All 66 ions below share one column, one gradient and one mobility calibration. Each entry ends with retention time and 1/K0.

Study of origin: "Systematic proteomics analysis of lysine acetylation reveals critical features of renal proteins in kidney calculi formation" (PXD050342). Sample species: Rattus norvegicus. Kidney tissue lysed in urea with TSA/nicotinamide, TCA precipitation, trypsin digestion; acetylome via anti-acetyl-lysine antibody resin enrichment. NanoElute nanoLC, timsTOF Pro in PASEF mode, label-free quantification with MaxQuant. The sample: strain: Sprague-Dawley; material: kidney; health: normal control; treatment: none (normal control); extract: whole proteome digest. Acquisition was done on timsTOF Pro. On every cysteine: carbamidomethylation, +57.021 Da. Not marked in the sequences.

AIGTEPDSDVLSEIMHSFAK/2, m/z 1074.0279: 80.5 min, 1/K0 1.350
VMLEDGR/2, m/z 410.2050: 14.7 min, 1/K0 0.768
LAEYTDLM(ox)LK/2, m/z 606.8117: 44.8 min, 1/K0 0.940
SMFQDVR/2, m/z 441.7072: 25.7 min, 1/K0 0.799
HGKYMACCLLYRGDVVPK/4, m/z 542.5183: 35.9 min, 1/K0 0.871
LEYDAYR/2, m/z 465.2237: 19.8 min, 1/K0 0.842
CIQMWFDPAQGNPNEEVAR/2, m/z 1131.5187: 69.1 min, 1/K0 1.259
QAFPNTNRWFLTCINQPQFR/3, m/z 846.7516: 73.0 min, 1/K0 0.988
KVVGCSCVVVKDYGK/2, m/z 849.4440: 16.3 min, 1/K0 1.093
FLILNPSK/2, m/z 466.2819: 50.2 min, 1/K0 0.874
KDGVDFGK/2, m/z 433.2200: 10.7 min, 1/K0 0.794
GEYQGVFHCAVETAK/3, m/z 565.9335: 32.6 min, 1/K0 0.872
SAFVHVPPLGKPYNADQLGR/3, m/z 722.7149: 49.0 min, 1/K0 0.915
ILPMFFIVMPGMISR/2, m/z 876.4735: 87.9 min, 1/K0 1.099
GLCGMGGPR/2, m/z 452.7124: 16.3 min, 1/K0 0.811
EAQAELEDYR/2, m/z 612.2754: 21.2 min, 1/K0 0.949
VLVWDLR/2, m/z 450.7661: 60.3 min, 1/K0 0.842
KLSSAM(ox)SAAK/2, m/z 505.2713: 6.3 min, 1/K0 0.887
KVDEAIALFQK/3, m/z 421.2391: 43.5 min, 1/K0 0.766
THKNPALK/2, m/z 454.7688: 5.4 min, 1/K0 0.799
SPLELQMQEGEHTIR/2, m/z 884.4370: 39.5 min, 1/K0 1.189
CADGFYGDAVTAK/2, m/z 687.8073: 30.3 min, 1/K0 0.990
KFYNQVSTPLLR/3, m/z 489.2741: 41.8 min, 1/K0 0.770
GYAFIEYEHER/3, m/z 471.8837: 35.8 min, 1/K0 0.815
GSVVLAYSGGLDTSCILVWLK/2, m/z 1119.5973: 82.7 min, 1/K0 1.292
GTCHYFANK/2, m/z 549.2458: 9.1 min, 1/K0 0.889
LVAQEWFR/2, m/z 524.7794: 52.6 min, 1/K0 0.872
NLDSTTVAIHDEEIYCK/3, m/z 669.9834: 40.3 min, 1/K0 0.915
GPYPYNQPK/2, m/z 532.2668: 14.6 min, 1/K0 0.896
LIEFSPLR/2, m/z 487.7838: 56.5 min, 1/K0 0.841
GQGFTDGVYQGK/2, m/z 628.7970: 23.5 min, 1/K0 0.934
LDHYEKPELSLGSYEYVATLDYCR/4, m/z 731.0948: 66.6 min, 1/K0 0.927
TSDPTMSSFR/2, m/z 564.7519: 23.1 min, 1/K0 0.876
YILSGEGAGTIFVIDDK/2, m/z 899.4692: 75.3 min, 1/K0 1.137
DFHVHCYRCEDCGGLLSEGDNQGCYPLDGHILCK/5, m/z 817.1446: 53.3 min, 1/K0 1.027
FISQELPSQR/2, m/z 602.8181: 29.6 min, 1/K0 0.922
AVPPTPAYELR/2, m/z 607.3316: 37.5 min, 1/K0 0.972
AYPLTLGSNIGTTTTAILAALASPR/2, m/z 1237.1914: 85.5 min, 1/K0 1.354
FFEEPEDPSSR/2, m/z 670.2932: 30.0 min, 1/K0 0.949
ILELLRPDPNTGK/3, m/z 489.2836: 46.0 min, 1/K0 0.822
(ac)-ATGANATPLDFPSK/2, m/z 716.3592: 55.3 min, 1/K0 1.037
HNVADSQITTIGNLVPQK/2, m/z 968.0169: 50.6 min, 1/K0 1.174
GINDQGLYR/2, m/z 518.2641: 21.8 min, 1/K0 0.870
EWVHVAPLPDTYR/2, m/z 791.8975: 52.7 min, 1/K0 1.067
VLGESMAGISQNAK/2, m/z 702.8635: 32.6 min, 1/K0 1.006
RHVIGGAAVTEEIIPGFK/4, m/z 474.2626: 51.8 min, 1/K0 0.831
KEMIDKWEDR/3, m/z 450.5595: 16.7 min, 1/K0 0.764
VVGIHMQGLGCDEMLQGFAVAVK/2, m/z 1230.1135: 77.3 min, 1/K0 1.325
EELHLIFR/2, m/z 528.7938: 48.5 min, 1/K0 0.903
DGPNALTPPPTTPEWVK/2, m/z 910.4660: 59.4 min, 1/K0 1.137
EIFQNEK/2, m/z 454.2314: 14.0 min, 1/K0 0.825
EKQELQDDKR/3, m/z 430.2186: 6.3 min, 1/K0 0.764
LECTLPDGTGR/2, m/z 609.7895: 23.1 min, 1/K0 0.907
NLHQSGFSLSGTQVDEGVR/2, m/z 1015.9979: 38.7 min, 1/K0 1.197
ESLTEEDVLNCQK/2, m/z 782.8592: 34.6 min, 1/K0 1.048
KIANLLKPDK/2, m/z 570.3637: 16.0 min, 1/K0 0.925
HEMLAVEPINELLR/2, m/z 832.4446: 71.7 min, 1/K0 1.074
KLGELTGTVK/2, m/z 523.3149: 17.2 min, 1/K0 0.891
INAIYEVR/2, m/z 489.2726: 40.8 min, 1/K0 0.861
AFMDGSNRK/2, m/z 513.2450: 8.6 min, 1/K0 0.891
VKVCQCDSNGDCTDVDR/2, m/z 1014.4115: 9.5 min, 1/K0 1.162
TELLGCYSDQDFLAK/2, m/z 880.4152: 63.0 min, 1/K0 1.160
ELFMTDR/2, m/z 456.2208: 33.4 min, 1/K0 0.824
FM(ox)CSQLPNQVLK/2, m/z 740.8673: 42.2 min, 1/K0 1.023
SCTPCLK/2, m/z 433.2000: 11.0 min, 1/K0 0.810
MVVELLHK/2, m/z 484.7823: 35.7 min, 1/K0 0.854